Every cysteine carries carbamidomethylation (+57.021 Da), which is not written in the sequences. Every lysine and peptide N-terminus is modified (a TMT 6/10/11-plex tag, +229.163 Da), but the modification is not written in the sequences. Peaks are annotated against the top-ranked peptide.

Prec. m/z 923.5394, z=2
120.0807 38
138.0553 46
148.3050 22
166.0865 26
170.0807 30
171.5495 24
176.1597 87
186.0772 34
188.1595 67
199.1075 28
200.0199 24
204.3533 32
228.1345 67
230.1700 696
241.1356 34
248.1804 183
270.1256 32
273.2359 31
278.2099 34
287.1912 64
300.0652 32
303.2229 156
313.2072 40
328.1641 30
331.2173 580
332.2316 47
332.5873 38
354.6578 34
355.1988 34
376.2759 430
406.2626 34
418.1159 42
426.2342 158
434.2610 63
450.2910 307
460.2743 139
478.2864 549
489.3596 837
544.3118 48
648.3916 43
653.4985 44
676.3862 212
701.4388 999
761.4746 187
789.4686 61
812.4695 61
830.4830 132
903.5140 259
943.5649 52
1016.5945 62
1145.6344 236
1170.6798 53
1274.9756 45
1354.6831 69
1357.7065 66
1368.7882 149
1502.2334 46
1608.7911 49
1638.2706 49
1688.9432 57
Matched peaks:
- y4, 701.4388
- y2, 489.3596
- cleaved tag, 230.1700
- b1, 331.2173
- b2, 478.2864
- y1, 376.2759
- a2, 450.2910
- b6, 903.5140
- b8, 1145.6344
- b4, 676.3862
- a5, 761.4746
- internal-PTIN, 426.2342
- a1, 303.2229
- y10, 1368.7882
- b2-H2O, 460.2743
- y5, 830.4830
- internal-IN, 228.1345
- b10, 1357.7065
- b7, 1016.5945
- y5-H2O, 812.4695
- b5, 789.4686
- y8, 1170.6798
- y6, 943.5649
- a4, 648.3916
- immonium F, 120.0807
- internal-PT, 199.1075
Best candidate: TFPTINIEPDIK - 0.99
Mods: only the fixed ones | Elemental formula: C80[13C]8H142N16[15N]2O24 | Mass error: -0.6 ppm | Intensity explained: 81% | Protein match: Glutathione peroxidase 2 (GPX2, P18283) | Organism: Homo sapiens | Neutral mass: 1845.064 Da | Residues the ladder does not order: P3-T4, P9-D10

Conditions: Biological source: Homo sapiens. Conditions of this sample: material: lung tissue; clinical group: never-smoker lung adenocarcinoma without EGFR or ALK alteration; extract: tryptic peptides, high-pH reversed-phase fraction, global proteome; fraction: 4. The proteins underwent trypsin digestion. Spectra from Q Exactive, fragmentation method HCD.